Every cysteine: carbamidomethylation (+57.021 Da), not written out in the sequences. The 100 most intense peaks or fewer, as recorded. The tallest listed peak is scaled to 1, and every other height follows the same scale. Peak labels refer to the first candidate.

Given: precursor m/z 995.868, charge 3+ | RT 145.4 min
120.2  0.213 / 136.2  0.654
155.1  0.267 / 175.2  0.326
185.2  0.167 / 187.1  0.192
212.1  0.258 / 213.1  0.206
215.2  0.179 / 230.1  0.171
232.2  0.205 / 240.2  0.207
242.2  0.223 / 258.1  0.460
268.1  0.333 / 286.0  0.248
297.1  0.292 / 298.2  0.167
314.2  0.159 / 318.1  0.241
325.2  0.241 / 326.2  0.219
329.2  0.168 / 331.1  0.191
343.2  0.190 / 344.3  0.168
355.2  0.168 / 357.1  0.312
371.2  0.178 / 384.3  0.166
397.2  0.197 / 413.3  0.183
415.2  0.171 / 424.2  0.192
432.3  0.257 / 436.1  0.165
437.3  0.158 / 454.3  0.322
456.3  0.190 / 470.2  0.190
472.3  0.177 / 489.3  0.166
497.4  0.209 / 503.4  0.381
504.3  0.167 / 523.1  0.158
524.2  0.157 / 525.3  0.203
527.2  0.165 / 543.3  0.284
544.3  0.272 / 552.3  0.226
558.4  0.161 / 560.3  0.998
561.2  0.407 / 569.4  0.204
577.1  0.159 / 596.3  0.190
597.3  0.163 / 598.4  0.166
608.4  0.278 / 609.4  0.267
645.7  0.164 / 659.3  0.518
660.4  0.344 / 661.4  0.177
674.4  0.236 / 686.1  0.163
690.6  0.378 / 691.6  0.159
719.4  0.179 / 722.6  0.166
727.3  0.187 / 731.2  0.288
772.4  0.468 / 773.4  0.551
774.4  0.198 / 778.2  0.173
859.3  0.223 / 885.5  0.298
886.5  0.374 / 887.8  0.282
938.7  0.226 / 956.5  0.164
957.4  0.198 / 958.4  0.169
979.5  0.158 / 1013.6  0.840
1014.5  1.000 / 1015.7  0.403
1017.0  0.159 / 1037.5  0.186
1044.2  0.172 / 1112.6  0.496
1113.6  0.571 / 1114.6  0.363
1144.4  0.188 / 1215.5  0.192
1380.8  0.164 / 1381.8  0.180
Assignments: 560.3 y6, 1013.6 y11, 136.2 imm(Y), 659.3 y7, 1112.6 y12, 772.4 y8, 258.1 b3, 561.2 y6 iso1, 503.4 y5, 690.6 y15++, 886.5 y19++, 175.2 y1, 885.5 y9, 432.3 y4, 232.2 y2, 331.1 y3, 343.2 a4, 727.3 b8-H2O, 719.4 y16++, 371.2 b4, 472.3 b5, 415.2 y4-NH3, 230.1 a3, 504.3 y5 iso1
Sequences that fit:
* EAGLTASDIDAVAYTAGPGLVGALLVGATVGR (prob. 99%)
Mods: none
Elemental formula: C131H217N35O44
Calculated monoisotopic mass: 2984.5819 Da
Share of listed intensity explained: 33%
Neutral mass: 2984.582 Da
Order not shown by the fragments: E1-G3, A6-A13, Y14-A16, P18-L20, G22-A23

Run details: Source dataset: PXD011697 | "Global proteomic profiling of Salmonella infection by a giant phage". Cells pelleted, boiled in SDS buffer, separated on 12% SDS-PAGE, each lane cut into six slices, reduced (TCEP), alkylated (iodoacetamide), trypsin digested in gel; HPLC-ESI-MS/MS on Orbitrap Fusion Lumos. Experimental condition: organism: Salmonella enterica serovar Typhimurium; material: cells; medium: M9CA medium with glucose. For digestion, trypsin was used. The spectra were recorded on Orbitrap Fusion Lumos. Expect fragment mass errors of up to 0.5 m/z.